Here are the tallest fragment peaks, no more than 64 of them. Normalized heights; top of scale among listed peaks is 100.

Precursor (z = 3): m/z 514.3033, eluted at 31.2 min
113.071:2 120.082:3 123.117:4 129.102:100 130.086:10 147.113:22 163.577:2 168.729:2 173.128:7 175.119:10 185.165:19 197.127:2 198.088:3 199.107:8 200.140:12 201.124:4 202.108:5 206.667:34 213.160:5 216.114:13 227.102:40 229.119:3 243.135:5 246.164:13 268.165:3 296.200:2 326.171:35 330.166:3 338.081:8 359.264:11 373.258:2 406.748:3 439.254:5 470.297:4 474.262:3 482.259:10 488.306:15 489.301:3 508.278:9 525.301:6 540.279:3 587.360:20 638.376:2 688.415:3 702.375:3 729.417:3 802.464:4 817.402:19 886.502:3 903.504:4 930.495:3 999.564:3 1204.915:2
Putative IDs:
- AKPEVITNTVELVK (99%)
Modified residues: none
Elemental formula: C69H121N17O22
Theoretical neutral mass: 1539.8872 Da
Error: +0.6 ppm
Intensity explained: 48%
Bonds covered: 8 of 13
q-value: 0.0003
Neutral mass: 1539.888 Da
Interpreted peaks:
y1-H2O 129.102
y1-NH3 130.086
y1 147.113
b2 200.140
int PEV 326.171
int TVE 330.166
y3 359.264
int PEVI 439.254
y4-H2O 470.297
y4 488.306
b5-NH3 508.278
b5 525.301
b6 638.376
y6 688.415
y7 802.464
y8-NH3 886.502
y8 903.504
y9-NH3 999.564

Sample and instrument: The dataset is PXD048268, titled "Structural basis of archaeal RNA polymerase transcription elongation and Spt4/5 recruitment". The biological source of the sample is Pyrococcus furiosus. His-tag pulldown on MagneHis beads from lysed cells, acetone precipitation, SDS-PAGE with 23 gel slices, in-gel trypsin digestion, C18 nanoLC, Q Exactive HF DDA Top30; Mascot-merged results per lane. Recorded for this sample: material: His-tag affinity eluate from cell lysate; genotype: His-tagged rpoD (RNA polymerase subunit D); treatment: pulldown bait: His-tagged RNA polymerase; time: 12 hours growth; medium: half-strength SME with yeast extract, peptone, pyruvate; setting: 95 °C, anaerobic. Proteins were cut into peptides with trypsin. Measurements were performed with Q Exactive HF as the instrument.